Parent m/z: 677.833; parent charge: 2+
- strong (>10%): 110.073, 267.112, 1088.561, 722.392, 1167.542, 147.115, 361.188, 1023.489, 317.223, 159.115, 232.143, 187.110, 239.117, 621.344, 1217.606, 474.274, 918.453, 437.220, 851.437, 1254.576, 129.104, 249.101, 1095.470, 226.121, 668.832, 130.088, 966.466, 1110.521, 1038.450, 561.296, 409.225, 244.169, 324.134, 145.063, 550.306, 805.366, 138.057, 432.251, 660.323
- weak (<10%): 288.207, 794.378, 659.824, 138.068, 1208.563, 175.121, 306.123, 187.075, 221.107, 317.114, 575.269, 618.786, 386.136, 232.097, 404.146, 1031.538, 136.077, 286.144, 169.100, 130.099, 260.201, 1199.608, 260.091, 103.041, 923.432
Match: HEGILEDEDGIK [90%]
Calculated mass: 1353.6412 Da
Intensity explained: 54%
Backbone bonds with an ion: 10 of 11
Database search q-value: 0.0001
Source protein: Aldehyde-alcohol dehydrogenase (adhE, A0AB35G039)
Species: Leuconostoc gelidum
Measured neutral mass: 1353.651 Da
Order not fixed by the main ion series: E6-D7
Identified fragments: immonium H (110.073) | b2 (267.112) | y10 (1088.561) | y1 (147.115) | y3 (317.223) | a2 (239.117) | y11 (1217.606) | y8 (918.453) | b4 (437.220) | y1-H2O (129.104) | b2-H2O (249.101) | b10 (1095.470) | prec-H2O++ (668.832) | y1-NH3 (130.088) | b9 (1038.450) | y5 (561.296) | a4 (409.225) | b3 (324.134) | b5 (550.306) | y7 (805.366) | y4 (432.251) | b7 (794.378) | b11 (1208.563) | b3-H2O (306.123) | internal EG (187.075) | y9 (1031.538) | internal DGI (286.144) | y2 (260.201)

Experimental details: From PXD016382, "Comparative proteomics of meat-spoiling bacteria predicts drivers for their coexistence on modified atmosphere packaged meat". Conditions of this sample: material: bacterial cells; medium: meat simulation medium; time: exponential growth phase. The protein sample was treated with trypsin for digestion. Which instrument and fragmentation? Q Exactive HF-X and HCD.